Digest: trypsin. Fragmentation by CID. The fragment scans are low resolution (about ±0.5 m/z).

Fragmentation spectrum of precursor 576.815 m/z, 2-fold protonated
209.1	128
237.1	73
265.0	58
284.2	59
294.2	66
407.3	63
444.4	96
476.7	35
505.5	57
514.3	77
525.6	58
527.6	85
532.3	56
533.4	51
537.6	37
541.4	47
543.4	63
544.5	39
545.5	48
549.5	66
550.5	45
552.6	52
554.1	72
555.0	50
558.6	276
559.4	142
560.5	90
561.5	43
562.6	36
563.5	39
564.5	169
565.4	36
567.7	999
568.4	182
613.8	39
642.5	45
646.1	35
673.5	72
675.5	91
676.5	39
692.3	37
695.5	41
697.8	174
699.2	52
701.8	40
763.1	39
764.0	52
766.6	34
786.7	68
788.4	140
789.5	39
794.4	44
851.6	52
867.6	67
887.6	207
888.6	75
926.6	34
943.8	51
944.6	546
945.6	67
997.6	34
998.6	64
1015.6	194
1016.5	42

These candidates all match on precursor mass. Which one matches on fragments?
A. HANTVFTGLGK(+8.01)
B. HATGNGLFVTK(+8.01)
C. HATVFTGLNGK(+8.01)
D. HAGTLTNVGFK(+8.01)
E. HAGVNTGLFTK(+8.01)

D, i.e. HAGTLTNVGFK(+8.01). Totals of matched b and y ions: 4 for A, 5 for B, 4 for C, 11 for D and 7 for E.

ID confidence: very strong, 99%
Matched peaks:
673.5: y6
887.6: y8
444.4: y8(2+)
944.6: y9
1015.6: y10
209.1: b2
695.5: b7
851.6: b9
926.6: y9-H2O
997.6: y10-H2O
567.7: parent-H2O(2+)
888.6: y8 iso1
945.6: y9 iso1
1016.5: y10 iso1